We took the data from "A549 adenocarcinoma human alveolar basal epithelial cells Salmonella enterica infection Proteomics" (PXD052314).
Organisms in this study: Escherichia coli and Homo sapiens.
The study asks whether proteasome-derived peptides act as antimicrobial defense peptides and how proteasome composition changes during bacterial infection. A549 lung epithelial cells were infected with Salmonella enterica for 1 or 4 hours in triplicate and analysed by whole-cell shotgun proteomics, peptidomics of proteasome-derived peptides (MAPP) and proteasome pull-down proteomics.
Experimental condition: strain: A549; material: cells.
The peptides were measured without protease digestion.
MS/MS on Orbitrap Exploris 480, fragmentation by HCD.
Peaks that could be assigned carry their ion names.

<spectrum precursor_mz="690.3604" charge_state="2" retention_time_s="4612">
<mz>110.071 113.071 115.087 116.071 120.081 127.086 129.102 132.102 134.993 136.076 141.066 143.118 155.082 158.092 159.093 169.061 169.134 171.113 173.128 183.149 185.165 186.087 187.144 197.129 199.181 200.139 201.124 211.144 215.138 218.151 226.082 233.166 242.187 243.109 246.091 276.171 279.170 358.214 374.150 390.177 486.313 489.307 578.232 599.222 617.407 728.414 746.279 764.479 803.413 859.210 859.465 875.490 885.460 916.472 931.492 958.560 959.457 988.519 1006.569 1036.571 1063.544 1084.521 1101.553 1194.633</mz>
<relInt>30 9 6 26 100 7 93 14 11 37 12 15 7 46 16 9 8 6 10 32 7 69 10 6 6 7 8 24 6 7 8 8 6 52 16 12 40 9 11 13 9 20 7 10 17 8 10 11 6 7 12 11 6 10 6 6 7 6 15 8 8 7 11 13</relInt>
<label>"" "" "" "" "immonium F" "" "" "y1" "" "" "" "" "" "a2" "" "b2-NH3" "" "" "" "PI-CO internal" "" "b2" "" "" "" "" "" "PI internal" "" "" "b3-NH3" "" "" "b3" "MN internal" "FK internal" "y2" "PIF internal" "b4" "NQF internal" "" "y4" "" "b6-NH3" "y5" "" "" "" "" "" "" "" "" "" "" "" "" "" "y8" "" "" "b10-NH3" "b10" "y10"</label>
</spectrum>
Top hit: NAGMNQFKPIFL
Chance of being right: 99%
Mods: none | Bond coverage: 7 of 11 | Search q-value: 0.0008 | Measured neutral mass: 1378.706 Da | Order not shown by the fragments: N1-A2, N5-F7, P9-I10